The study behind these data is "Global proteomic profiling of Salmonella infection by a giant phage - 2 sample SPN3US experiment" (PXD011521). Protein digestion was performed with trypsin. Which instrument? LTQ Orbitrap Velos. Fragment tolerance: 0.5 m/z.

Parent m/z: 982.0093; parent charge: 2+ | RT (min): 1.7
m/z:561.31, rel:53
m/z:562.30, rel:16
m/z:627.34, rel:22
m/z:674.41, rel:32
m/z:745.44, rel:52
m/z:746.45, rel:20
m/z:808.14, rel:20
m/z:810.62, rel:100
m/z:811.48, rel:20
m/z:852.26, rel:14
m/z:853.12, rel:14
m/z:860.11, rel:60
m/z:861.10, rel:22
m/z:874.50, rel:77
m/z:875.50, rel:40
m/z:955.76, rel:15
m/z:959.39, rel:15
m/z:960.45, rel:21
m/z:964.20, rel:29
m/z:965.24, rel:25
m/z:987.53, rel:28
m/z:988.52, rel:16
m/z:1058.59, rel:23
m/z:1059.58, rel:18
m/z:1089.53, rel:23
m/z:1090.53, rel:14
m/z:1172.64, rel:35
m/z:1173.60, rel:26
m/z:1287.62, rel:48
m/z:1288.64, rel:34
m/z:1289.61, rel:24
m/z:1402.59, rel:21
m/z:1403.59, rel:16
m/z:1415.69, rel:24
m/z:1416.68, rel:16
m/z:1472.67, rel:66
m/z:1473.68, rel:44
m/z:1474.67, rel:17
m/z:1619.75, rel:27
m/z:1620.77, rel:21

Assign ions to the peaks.
561.31 [y5] | 674.41 [y6] | 745.44 [y7] | 874.50 [y8] | 987.53 [y9] | 1058.59 [y10] | 1172.64 [y11] | 1287.62 [y12] | 1415.69 [y13] | 1472.67 [y14] | 1619.75 [y15] | 810.62 [y15^2+] | 860.11 [y16^2+] | 1089.53 [b10] | 1289.61 [b12] | 1402.59 [b13] | 959.39 [b9-NH3] | 562.30 [y5 13C] | 746.45 [y7 13C] | 875.50 [y8 13C] | 988.52 [y9 13C] | 1059.58 [y10 13C] | 1090.53 [b10 13C] | 1173.60 [y11 13C] | 1288.64 [y12 13C] | 1403.59 [b13 13C] | 1416.68 [y13 13C] | 1473.68 [y14 13C] | 1620.77 [y15 13C]

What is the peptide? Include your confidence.
MLVFGQDNAIEALTEAIK (99%)